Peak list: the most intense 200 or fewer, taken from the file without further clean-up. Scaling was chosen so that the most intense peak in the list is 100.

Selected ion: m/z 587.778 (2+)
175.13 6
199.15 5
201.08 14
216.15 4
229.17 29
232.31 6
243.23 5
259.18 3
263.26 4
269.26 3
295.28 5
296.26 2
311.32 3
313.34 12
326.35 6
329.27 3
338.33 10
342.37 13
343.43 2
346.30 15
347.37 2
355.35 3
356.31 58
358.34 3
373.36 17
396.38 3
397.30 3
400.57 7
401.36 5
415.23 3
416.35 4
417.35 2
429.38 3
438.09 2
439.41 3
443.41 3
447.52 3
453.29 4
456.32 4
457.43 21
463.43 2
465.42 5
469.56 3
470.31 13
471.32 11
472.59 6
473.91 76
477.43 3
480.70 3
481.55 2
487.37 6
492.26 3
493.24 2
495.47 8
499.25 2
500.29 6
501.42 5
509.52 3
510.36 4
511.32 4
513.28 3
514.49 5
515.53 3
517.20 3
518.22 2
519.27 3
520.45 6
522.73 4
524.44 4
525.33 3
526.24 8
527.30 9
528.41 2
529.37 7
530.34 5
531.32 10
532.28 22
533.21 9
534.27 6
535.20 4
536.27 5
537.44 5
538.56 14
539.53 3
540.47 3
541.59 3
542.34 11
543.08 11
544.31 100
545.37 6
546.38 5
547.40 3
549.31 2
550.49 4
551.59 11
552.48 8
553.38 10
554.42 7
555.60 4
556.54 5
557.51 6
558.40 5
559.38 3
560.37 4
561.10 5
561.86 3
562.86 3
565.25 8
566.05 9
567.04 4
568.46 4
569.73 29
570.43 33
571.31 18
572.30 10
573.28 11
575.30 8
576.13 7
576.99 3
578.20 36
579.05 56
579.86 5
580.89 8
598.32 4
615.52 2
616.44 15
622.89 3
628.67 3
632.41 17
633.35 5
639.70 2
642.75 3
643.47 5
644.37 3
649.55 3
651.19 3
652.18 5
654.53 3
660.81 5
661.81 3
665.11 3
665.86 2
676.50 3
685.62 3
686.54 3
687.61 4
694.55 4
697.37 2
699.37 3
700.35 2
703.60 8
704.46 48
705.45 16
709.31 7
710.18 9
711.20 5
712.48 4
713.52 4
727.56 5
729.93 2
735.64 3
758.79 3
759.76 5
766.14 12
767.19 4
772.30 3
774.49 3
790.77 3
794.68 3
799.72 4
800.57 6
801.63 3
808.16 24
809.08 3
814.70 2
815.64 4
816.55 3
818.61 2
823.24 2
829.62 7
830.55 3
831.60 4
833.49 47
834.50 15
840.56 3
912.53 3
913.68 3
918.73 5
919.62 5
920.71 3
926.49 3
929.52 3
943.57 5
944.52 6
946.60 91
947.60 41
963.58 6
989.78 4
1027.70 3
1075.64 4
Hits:
1) VELED[Carbamidomethyl]WNGR (0.90)
PTMs: carbamidomethylation on D5; Elemental formula: C50H75N15O18; Theoretical neutral mass: 1173.5415 Da; Matched intensity: 31%; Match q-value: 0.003; From protein: Fibrinogen gamma chain (FGG, P02679); Measured neutral mass: 1173.541 Da
Assignments:
m/z 946.60: y7
m/z 473.91: y7^2+
m/z 579.05: precursor-18^2+
m/z 704.46: y5
m/z 833.49: y6
m/z 947.60: y7 M+1
m/z 229.17: b2
m/z 532.28: y4
m/z 705.45: y5 M+1
m/z 834.50: y6 M+1
m/z 346.30: y3
m/z 538.56: y8^2+
m/z 342.37: b3
m/z 533.21: y4 M+1
m/z 232.31: y2
m/z 943.57: b7
m/z 643.47: b5
m/z 1075.64: y8
m/z 926.49: b7-17

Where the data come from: Source organism: Homo sapiens. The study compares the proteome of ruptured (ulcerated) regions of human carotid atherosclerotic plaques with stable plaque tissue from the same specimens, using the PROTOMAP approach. The sample: material: carotid atherosclerotic plaque tissue; clinical group: carotid atherosclerosis; method: SDS-PAGE in-gel tryptic digest, label-free LC-MS/MS; fraction: gel band 3. Cleaved with trypsin. Fragmentation type: CID. Expect fragment mass errors of up to 0.5 m/z.